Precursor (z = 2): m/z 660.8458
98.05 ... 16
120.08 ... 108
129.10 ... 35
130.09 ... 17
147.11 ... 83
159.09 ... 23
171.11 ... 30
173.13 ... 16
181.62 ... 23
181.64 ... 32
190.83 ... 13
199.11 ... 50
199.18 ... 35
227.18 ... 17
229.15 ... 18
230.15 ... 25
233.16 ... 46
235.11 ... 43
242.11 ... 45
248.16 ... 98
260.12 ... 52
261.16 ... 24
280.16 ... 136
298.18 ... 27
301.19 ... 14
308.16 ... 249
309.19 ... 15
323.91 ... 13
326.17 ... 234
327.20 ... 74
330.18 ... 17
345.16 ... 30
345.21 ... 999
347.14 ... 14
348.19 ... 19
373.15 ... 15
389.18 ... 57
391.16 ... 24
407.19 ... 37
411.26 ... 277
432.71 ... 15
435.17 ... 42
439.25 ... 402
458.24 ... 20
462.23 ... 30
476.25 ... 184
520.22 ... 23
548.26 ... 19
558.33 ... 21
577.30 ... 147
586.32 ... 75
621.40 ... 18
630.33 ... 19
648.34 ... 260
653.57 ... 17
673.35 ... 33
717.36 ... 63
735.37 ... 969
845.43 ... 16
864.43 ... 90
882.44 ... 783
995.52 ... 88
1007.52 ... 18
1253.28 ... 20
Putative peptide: (pyro)-QTLLFSATMPTK
Conf.: 99%
Other possibilities: none close
Modifications: cyclisation to pyroglutamate on the N-terminus
Elemental formula: C60H97N13O18S
Precursor error: -1.9 ppm
Backbone bonds with an ion: 9 of 11
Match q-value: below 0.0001
Precursor neutral mass: 1319.677 Da
Order not shown by the fragments: Q1-L3
Fragment ions: 147.11 (y1), 248.16 (y2), 345.21 (y3), 476.25 (y4), 577.30 (y5), 648.34 (y6), 735.37 (y7), 882.44 (y8), 995.52 (y9), 326.17 (b3), 439.25 (b4), 586.32 (b5), 673.35 (b6), 845.43 (b8), 129.10 (y1-H2O), 130.09 (y1-NH3), 230.15 (y2-H2O), 327.20 (y3-H2O), 458.24 (y4-H2O), 717.36 (y7-H2O), 864.43 (y8-H2O), 432.71 (y8-H2O²⁺), 308.16 (b3-H2O), 298.18 (a3), 411.26 (a4), 558.33 (a5), 171.11 (internal PT-CO), 199.11 (internal PT), 199.18 (internal LL-CO), 227.18 (internal LL), 233.16 (internal LF-CO), 235.11 (internal FS), 242.11 (internal SAT-H2O), 260.12 (internal SAT), 261.16 (internal LF), 348.19 (internal LFS), 391.16 (internal SATM), 407.19 (internal FSAT), 120.08 (Imm-F)

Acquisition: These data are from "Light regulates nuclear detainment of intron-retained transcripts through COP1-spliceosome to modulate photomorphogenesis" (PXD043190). The sample was prepared from Arabidopsis thaliana. Experimental condition: genotype: DCS2 overexpression (YFP tag); treatment: immunoprecipitation bait DCS2 (YFP tag). Digestion protease: trypsin. Spectra were recorded on Orbitrap Fusion using HCD fragmentation.